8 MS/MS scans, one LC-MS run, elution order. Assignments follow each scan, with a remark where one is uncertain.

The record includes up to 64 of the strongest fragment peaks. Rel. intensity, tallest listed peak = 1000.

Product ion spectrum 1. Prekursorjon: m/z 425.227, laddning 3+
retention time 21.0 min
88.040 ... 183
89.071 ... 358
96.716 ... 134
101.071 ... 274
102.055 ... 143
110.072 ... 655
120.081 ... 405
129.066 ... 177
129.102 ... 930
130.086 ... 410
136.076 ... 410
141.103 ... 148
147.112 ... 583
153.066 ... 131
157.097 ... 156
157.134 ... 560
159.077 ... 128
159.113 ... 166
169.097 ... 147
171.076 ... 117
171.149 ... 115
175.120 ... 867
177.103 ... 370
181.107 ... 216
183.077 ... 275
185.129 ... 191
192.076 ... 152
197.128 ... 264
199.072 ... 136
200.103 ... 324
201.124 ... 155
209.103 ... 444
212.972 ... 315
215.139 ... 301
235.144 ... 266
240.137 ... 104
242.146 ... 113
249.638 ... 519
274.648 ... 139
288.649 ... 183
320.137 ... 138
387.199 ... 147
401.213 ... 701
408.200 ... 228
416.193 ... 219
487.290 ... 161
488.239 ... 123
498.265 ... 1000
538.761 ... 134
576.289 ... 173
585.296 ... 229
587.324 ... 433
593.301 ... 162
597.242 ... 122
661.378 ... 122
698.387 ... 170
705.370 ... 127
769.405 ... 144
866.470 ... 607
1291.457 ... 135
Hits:
1. AQAHPALSPPER: 99%
Annotated peaks:
88.040 ... 183 [?]
89.071 ... 358 [?]
96.716 ... 134 [?]
101.071 ... 274 [immonium Q]
102.055 ... 143 [immonium E]
110.072 ... 655 [immonium H]
120.081 ... 405 [?]
129.066 ... 177 [?]
129.102 ... 930 [?]
130.086 ... 410 [?]
136.076 ... 410 [?]
141.103 ... 148 [?]
147.112 ... 583 [?]
153.066 ... 131 [?]
157.097 ... 156 [?]
157.134 ... 560 [?]
159.077 ... 128 [?]
159.113 ... 166 [?]
169.097 ... 147 [?]
171.076 ... 117 [?]
171.149 ... 115 [?]
175.120 ... 867 [y1]
177.103 ... 370 [?]
181.107 ... 216 [?]
183.077 ... 275 [b2-NH3]
185.129 ... 191 [?]
192.076 ... 152 [?]
197.128 ... 264 [?]
199.072 ... 136 [?]
200.103 ... 324 [b2]
201.124 ... 155 [?]
209.103 ... 444 [?]
212.972 ... 315 [?]
215.139 ... 301 [?]
235.144 ... 266 [?]
240.137 ... 104 [?]
242.146 ... 113 [?]
249.638 ... 519 [y4^2+]
274.648 ... 139 [?]
288.649 ... 183 [b6^2+]
320.137 ... 138 [?]
387.199 ... 147 [?]
401.213 ... 701 [y3]
408.200 ... 228 [b4]
416.193 ... 219 [?]
487.290 ... 161 [?]
488.239 ... 123 [?]
498.265 ... 1000 [y4]
538.761 ... 134 [?]
576.289 ... 173 [b6]
585.296 ... 229 [y5]
587.324 ... 433 [?]
593.301 ... 162 [y11-NH3^2+]
597.242 ... 122 [?]
661.378 ... 122 [?]
698.387 ... 170 [y6]
705.370 ... 127 [?]
769.405 ... 144 [y7]
866.470 ... 607 [y8]
1291.457 ... 135 [?]

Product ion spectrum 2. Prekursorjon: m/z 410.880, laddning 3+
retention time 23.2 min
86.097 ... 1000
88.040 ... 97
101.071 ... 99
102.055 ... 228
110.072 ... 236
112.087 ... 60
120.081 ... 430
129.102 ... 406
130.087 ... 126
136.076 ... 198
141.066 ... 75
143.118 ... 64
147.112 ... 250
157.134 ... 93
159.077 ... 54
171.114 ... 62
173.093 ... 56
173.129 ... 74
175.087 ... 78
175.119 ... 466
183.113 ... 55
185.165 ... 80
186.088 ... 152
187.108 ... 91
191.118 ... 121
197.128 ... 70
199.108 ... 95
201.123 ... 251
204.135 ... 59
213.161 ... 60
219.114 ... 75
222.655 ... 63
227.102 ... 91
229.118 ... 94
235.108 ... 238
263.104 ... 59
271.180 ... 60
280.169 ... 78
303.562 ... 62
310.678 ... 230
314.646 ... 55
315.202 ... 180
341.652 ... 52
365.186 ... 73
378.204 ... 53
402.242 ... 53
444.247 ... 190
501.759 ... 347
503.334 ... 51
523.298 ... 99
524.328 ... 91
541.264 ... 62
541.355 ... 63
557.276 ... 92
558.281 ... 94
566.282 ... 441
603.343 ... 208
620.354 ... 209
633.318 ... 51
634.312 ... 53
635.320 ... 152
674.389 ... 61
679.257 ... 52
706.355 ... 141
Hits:
1. VEDNTMPIRR: 99%
Annotated peaks:
86.097 ... 1000 [immonium L/I]
88.040 ... 97 [immonium D]
101.071 ... 99 [?]
102.055 ... 228 [immonium E]
110.072 ... 236 [?]
112.087 ... 60 [immonium R-NH3]
120.081 ... 430 [?]
129.102 ... 406 [?]
130.087 ... 126 [?]
136.076 ... 198 [?]
141.066 ... 75 [?]
143.118 ... 64 [?]
147.112 ... 250 [?]
157.134 ... 93 [?]
159.077 ... 54 [?]
171.114 ... 62 [?]
173.093 ... 56 [?]
173.129 ... 74 [?]
175.087 ... 78 [?]
175.119 ... 466 [y1]
183.113 ... 55 [?]
185.165 ... 80 [?]
186.088 ... 152 [?]
187.108 ... 91 [?]
191.118 ... 121 [?]
197.128 ... 70 [?]
199.108 ... 95 [?]
201.123 ... 251 [a2]
204.135 ... 59 [?]
213.161 ... 60 [?]
219.114 ... 75 [?]
222.655 ... 63 [y3^2+]
227.102 ... 91 [?]
229.118 ... 94 [b2]
235.108 ... 238 [?]
263.104 ... 59 [?]
271.180 ... 60 [y4^2+]
280.169 ... 78 [?]
303.562 ... 62 [?]
310.678 ... 230 [?]
314.646 ... 55 [?]
315.202 ... 180 [?]
341.652 ... 52 [?]
365.186 ... 73 [?]
378.204 ... 53 [?]
402.242 ... 53 [?]
444.247 ... 190 [y7^2+]
501.759 ... 347 [y8^2+]
503.334 ... 51 [?]
523.298 ... 99 [?]
524.328 ... 91 [y4-NH3]
541.264 ... 62 [?]
541.355 ... 63 [y4]
557.276 ... 92 [y9-H2O^2+]
558.281 ... 94 [?]
566.282 ... 441 [y9^2+]
603.343 ... 208 [?]
620.354 ... 209 [?]
633.318 ... 51 [?]
634.312 ... 53 [?]
635.320 ... 152 [?]
674.389 ... 61 [?]
679.257 ... 52 [?]
706.355 ... 141 [?]

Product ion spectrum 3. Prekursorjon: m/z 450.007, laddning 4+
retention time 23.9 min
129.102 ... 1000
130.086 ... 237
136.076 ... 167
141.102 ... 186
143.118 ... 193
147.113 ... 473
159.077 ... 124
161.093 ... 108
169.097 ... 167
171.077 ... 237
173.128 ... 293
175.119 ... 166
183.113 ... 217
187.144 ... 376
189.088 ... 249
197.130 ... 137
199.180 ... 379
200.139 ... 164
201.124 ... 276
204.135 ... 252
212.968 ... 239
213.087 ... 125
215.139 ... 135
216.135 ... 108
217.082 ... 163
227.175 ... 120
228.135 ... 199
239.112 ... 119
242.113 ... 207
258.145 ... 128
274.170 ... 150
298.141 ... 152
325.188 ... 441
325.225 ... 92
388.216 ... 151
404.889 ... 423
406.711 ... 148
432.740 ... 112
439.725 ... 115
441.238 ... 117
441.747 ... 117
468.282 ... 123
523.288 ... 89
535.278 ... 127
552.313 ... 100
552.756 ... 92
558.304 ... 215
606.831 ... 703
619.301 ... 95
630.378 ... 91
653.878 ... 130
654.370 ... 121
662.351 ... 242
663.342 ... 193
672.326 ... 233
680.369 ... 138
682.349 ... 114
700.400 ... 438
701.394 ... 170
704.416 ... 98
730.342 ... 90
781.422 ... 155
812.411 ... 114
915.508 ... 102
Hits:
1. LLTSAVPAESKPSKPSGK: 90%
Annotated peaks:
129.102 ... 1000 [y1-H2O]
130.086 ... 237 [y1-NH3]
136.076 ... 167 [?]
141.102 ... 186 [?]
143.118 ... 193 [?]
147.113 ... 473 [y1]
159.077 ... 124 [?]
161.093 ... 108 [?]
169.097 ... 167 [?]
171.077 ... 237 [?]
173.128 ... 293 [?]
175.119 ... 166 [?]
183.113 ... 217 [?]
187.144 ... 376 [?]
189.088 ... 249 [?]
197.130 ... 137 [?]
199.180 ... 379 [a2]
200.139 ... 164 [?]
201.124 ... 276 [?]
204.135 ... 252 [y2]
212.968 ... 239 [?]
213.087 ... 125 [?]
215.139 ... 135 [?]
216.135 ... 108 [?]
217.082 ... 163 [?]
227.175 ... 120 [b2]
228.135 ... 199 [?]
239.112 ... 119 [?]
242.113 ... 207 [int(PSG)]
258.145 ... 128 [int(SAV)]
274.170 ... 150 [?]
298.141 ... 152 [int(PAE)]
325.188 ... 441 [?]
325.225 ... 92 [?]
388.216 ... 151 [y4]
404.889 ... 423 [y12^3+]
406.711 ... 148 [?]
432.740 ... 112 [?]
439.725 ... 115 [?]
441.238 ... 117 [?]
441.747 ... 117 [?]
468.282 ... 123 [b5-H2O]
523.288 ... 89 [?]
535.278 ... 127 [?]
552.313 ... 100 [?]
552.756 ... 92 [?]
558.304 ... 215 [y11^2+]
606.831 ... 703 [y12^2+]
619.301 ... 95 [?]
630.378 ... 91 [?]
653.878 ... 130 [?]
654.370 ... 121 [?]
662.351 ... 242 [?]
663.342 ... 193 [?]
672.326 ... 233 [?]
680.369 ... 138 [?]
682.349 ... 114 [?]
700.400 ... 438 [y7]
701.394 ... 170 [?]
704.416 ... 98 [?]
730.342 ... 90 [?]
781.422 ... 155 [?]
812.411 ... 114 [?]
915.508 ... 102 [y9]

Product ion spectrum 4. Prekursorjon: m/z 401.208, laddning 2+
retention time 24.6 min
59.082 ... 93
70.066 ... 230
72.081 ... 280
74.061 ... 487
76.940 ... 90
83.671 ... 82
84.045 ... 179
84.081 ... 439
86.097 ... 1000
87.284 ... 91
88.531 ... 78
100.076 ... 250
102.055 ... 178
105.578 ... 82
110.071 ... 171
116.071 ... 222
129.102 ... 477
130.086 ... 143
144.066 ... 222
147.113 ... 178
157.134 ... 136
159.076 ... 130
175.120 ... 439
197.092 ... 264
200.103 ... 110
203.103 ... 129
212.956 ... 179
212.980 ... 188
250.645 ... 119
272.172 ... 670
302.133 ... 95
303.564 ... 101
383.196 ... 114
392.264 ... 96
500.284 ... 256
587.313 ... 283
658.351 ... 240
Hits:
1. [Acetyl]-TASVEPR: 99%
Annotated peaks:
59.082 ... 93 [?]
70.066 ... 230 [immonium P]
72.081 ... 280 [immonium V]
74.061 ... 487 [immonium T]
76.940 ... 90 [?]
83.671 ... 82 [?]
84.045 ... 179 [immonium E-H2O]
84.081 ... 439 [?]
86.097 ... 1000 [?]
87.284 ... 91 [?]
88.531 ... 78 [?]
100.076 ... 250 [?]
102.055 ... 178 [immonium E]
105.578 ... 82 [?]
110.071 ... 171 [?]
116.071 ... 222 [a1]
129.102 ... 477 [?]
130.086 ... 143 [?]
144.066 ... 222 [b1]
147.113 ... 178 [?]
157.134 ... 136 [?]
159.076 ... 130 [int(AS)]
175.120 ... 439 [y1]
197.092 ... 264 [b2-H2O]
200.103 ... 110 [?]
203.103 ... 129 [?]
212.956 ... 179 [?]
212.980 ... 188 [?]
250.645 ... 119 [y4^2+]
272.172 ... 670 [y2]
302.133 ... 95 [b3]
303.564 ... 101 [?]
383.196 ... 114 [b4-H2O]
392.264 ... 96 [?]
500.284 ... 256 [y4]
587.313 ... 283 [y5]
658.351 ... 240 [y6]

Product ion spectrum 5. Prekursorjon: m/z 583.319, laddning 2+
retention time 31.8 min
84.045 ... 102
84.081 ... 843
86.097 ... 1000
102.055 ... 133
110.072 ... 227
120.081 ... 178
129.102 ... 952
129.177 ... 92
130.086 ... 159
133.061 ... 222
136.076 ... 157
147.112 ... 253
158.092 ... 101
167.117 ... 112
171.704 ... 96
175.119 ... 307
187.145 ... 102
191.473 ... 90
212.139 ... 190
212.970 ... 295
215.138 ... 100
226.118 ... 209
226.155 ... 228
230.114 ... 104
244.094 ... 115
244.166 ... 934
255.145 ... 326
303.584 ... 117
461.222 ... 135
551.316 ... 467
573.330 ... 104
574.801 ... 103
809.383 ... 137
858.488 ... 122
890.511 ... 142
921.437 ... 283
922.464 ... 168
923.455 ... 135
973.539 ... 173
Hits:
1. KM[Oxidation]AFVSELPK: 99%
Annotated peaks:
84.045 ... 102 [immonium E-H2O]
84.081 ... 843 [immonium K-NH3]
86.097 ... 1000 [immonium L/I]
102.055 ... 133 [immonium E]
110.072 ... 227 [?]
120.081 ... 178 [immonium F]
129.102 ... 952 [y1-H2O]
129.177 ... 92 [?]
130.086 ... 159 [y1-NH3]
133.061 ... 222 [?]
136.076 ... 157 [?]
147.112 ... 253 [y1]
158.092 ... 101 [?]
167.117 ... 112 [?]
171.704 ... 96 [?]
175.119 ... 307 [?]
187.145 ... 102 [?]
191.473 ... 90 [?]
212.139 ... 190 [b2-CH4SO]
212.970 ... 295 [?]
215.138 ... 100 [?]
226.118 ... 209 [?]
226.155 ... 228 [y2-H2O]
230.114 ... 104 [?]
244.094 ... 115 [?]
244.166 ... 934 [y2]
255.145 ... 326 [?]
303.584 ... 117 [?]
461.222 ... 135 [?]
551.316 ... 467 [p-CH4SO^2+]
573.330 ... 104 [y5]
574.801 ... 103 [p-NH3^2+]
809.383 ... 137 [b7]
858.488 ... 122 [?]
890.511 ... 142 [y8]
921.437 ... 283 [?]
922.464 ... 168 [b8]
923.455 ... 135 [?]
973.539 ... 173 [y9-CH4SO]

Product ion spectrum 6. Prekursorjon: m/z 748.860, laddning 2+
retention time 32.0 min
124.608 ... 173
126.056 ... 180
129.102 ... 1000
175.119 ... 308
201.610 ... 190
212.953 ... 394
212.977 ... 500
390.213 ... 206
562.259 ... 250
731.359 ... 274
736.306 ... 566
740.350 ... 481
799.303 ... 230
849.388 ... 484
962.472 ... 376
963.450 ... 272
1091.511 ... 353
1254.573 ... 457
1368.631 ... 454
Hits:
1. KNYELLC[Propionamide]GDNTR: 99%
Annotated peaks:
124.608 ... 173 [?]
126.056 ... 180 [?]
129.102 ... 1000 [?]
175.119 ... 308 [y1]
201.610 ... 190 [?]
212.953 ... 394 [?]
212.977 ... 500 [?]
390.213 ... 206 [y3]
562.259 ... 250 [y5]
731.359 ... 274 [?]
736.306 ... 566 [y6]
740.350 ... 481 [p-NH3^2+]
799.303 ... 230 [?]
849.388 ... 484 [y7]
962.472 ... 376 [y8]
963.450 ... 272 [?]
1091.511 ... 353 [y9]
1254.573 ... 457 [y10]
1368.631 ... 454 [y11]

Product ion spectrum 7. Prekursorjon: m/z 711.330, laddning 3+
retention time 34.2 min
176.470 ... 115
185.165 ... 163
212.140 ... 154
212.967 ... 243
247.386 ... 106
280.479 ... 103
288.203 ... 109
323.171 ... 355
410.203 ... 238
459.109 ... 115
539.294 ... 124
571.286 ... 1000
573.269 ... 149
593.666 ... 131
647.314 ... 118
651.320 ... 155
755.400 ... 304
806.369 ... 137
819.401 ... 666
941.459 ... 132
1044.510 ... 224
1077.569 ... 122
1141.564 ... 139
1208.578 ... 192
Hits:
1. ANTNM[Oxidation]EVSQPPQPALEM[Oxidation]SR: 60%
Annotated peaks:
176.470 ... 115 [?]
185.165 ... 163 [?]
212.140 ... 154 [?]
212.967 ... 243 [?]
247.386 ... 106 [?]
280.479 ... 103 [?]
288.203 ... 109 [?]
323.171 ... 355 [int(QPP)]
410.203 ... 238 [y7^2+]
459.109 ... 115 [?]
539.294 ... 124 [?]
571.286 ... 1000 [y10^2+]
573.269 ... 149 [?]
593.666 ... 131 [?]
647.314 ... 118 [?]
651.320 ... 155 [?]
755.400 ... 304 [y7-CH4SO]
806.369 ... 137 [?]
819.401 ... 666 [y7]
941.459 ... 132 [?]
1044.510 ... 224 [y9]
1077.569 ... 122 [y10-CH4SO]
1141.564 ... 139 [y10]
1208.578 ... 192 [?]

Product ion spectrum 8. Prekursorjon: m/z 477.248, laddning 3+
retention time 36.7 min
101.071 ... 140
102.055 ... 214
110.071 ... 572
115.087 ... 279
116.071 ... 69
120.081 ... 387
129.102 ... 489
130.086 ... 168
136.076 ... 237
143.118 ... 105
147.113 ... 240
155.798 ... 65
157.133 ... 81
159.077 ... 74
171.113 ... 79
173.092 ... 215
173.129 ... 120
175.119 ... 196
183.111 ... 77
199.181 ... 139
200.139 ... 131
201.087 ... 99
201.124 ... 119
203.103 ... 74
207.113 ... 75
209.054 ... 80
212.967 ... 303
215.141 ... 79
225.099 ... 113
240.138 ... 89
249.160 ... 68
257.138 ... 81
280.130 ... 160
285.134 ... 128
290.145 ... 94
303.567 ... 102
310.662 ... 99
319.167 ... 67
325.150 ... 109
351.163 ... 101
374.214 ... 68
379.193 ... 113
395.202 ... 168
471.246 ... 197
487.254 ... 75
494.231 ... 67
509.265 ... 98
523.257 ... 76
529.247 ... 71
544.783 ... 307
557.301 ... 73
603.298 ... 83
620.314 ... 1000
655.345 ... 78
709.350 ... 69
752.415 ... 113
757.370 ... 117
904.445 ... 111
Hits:
1. QNVAIFHPQYGR: 99%
Annotated peaks:
101.071 ... 140 [a1]
102.055 ... 214 [?]
110.071 ... 572 [immonium H]
115.087 ... 279 [?]
116.071 ... 69 [?]
120.081 ... 387 [immonium F]
129.102 ... 489 [?]
130.086 ... 168 [?]
136.076 ... 237 [immonium Y]
143.118 ... 105 [int(VA-CO)]
147.113 ... 240 [?]
155.798 ... 65 [?]
157.133 ... 81 [?]
159.077 ... 74 [?]
171.113 ... 79 [int(VA)]
173.092 ... 215 [?]
173.129 ... 120 [?]
175.119 ... 196 [y1]
183.111 ... 77 [?]
199.181 ... 139 [?]
200.139 ... 131 [?]
201.087 ... 99 [?]
201.124 ... 119 [?]
203.103 ... 74 [?]
207.113 ... 75 [?]
209.054 ... 80 [?]
212.967 ... 303 [?]
215.141 ... 79 [?]
225.099 ... 113 [b2-H2O]
240.138 ... 89 [?]
249.160 ... 68 [?]
257.138 ... 81 [int(FH-CO)]
280.130 ... 160 [?]
285.134 ... 128 [int(FH)]
290.145 ... 94 [?]
303.567 ... 102 [?]
310.662 ... 99 [y5^2+]
319.167 ... 67 [?]
325.150 ... 109 [b3-NH3]
351.163 ... 101 [?]
374.214 ... 68 [?]
379.193 ... 113 [y6^2+]
395.202 ... 168 [y3]
471.246 ... 197 [p-H2O^3+]
487.254 ... 75 [?]
494.231 ... 67 [?]
509.265 ... 98 [y8^2+]
523.257 ... 76 [y4]
529.247 ... 71 [?]
544.783 ... 307 [y9^2+]
557.301 ... 73 [?]
603.298 ... 83 [y5-NH3]
620.314 ... 1000 [y5]
655.345 ... 78 [b6-H2O]
709.350 ... 69 [?]
752.415 ... 113 [?]
757.370 ... 117 [y6]
904.445 ... 111 [y7]

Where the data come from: Taxon: Bos taurus. Kidney cortex and medulla powder was lysed, separated by SDS-PAGE, and each lane cut into 10 slices for in-gel trypsin digestion. Peptides were run on EASY-nLC 1200 C18 nanoLC with a Q Exactive HF Orbitrap; slice data merged per animal. Sample conditions: strain: German Holstein; material: kidney cortex and medulla; medium: total mixed ration, 15% crude protein. Digest: trypsin. The mass spectrometer used for acquisition was Q Exactive HF.